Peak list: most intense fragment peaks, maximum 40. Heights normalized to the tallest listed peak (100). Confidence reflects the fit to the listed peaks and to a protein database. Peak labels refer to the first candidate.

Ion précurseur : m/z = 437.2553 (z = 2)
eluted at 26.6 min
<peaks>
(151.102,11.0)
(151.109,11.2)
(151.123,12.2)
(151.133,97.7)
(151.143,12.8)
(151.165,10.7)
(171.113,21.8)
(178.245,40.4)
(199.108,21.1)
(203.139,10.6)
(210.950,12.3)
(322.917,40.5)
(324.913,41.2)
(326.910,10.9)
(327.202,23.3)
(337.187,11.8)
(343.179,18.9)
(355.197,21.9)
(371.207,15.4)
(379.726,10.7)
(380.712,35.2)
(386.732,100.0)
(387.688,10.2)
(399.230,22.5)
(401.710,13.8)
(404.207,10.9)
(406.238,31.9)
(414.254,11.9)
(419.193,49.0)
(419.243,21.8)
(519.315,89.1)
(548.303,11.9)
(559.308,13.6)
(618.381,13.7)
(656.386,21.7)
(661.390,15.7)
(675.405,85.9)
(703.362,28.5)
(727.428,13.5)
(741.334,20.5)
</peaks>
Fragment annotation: 519.32 = y5 | 618.38 = y6 +V | 675.41 = y7 +G | 386.73 = y8^2+ +P | 199.11 = b2 +TP | 355.20 = b4 +GV | 337.19 = b4-H2O | 171.11 = a2 | 327.20 = a4
Peptide: TPGVGKTTL, 99%
Modified residues: none; Formula: C38H68N10O13; Precursor mass error: -0.8 ppm; Explained intensity: 36%; From protein: Adenylate kinase isoenzyme 6 (AK6, Q9Y3D8); Measured neutral mass: 872.496 Da; Order not shown by the fragments: G5-L9

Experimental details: Taxonomy: Homo sapiens. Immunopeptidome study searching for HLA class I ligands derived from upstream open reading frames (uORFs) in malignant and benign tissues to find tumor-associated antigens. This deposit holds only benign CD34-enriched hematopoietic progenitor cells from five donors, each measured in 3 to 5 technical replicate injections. HLA class I immunoaffinity purification with pan-HLA antibody W6/32 from CD34-enriched progenitor cells; peptides separated on 25 cm PepMap nano-LC column, 90 min gradient, Orbitrap Fusion Lumos, data-dependent top-speed CID, m/z 400–650. The sample: material: CD34-enriched hematopoietic progenitor cells from mobilized blood; clinical group: benign (no hematological malignancy); extract: HLA class I peptides (W6/32 immunoaffinity); method: nano-LC-MS/MS, Orbitrap Fusion Lumos, CID, positive. Digestion protocol: none (no protease). MS/MS fragmentation: CID.